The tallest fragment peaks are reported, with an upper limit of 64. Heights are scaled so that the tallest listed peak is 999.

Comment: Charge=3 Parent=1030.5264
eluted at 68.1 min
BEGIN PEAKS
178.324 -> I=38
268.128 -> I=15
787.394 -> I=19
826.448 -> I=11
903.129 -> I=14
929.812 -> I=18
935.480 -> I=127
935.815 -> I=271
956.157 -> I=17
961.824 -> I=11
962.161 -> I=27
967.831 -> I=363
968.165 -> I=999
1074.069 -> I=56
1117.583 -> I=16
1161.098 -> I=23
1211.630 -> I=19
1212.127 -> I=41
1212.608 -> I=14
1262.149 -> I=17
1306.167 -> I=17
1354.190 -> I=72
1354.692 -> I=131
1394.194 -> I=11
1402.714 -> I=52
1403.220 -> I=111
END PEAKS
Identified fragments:
ion	m/z
y15++	826.448
y20++	1074.069
y21++ +S	1117.583
y22++ +S	1161.098
y23++ +T	1211.630
y24++ +T	1262.149
y26++ +PS	1354.190
y27++ +P	1402.714
y27+++	935.480
y28+++ +P	967.831
y27-NH3++	1394.194
b3-H2O	268.128
y27+++ isotope	935.815
y28+++ isotope	968.165
y23++ isotope	1212.127
y26++ isotope	1354.692
y27++ isotope	1403.220
Assignment: TSPPPSTTSSPGNLNPWTPRPPSLLSTGSR, very likely, 90%
Formula: C134H213N39O45; Error: -0.1 ppm; Bonds covered: 9 of 29; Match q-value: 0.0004

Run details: Organisms in this study: Yarrowia lipolytica and Rhodotorula toruloides. Sample details: strain: IFO0880; material: cells; method: label-free data-dependent acquisition, Orbitrap Fusion Lumos. The enzyme used for digestion was trypsin. The peptide ions were fragmented by HCD.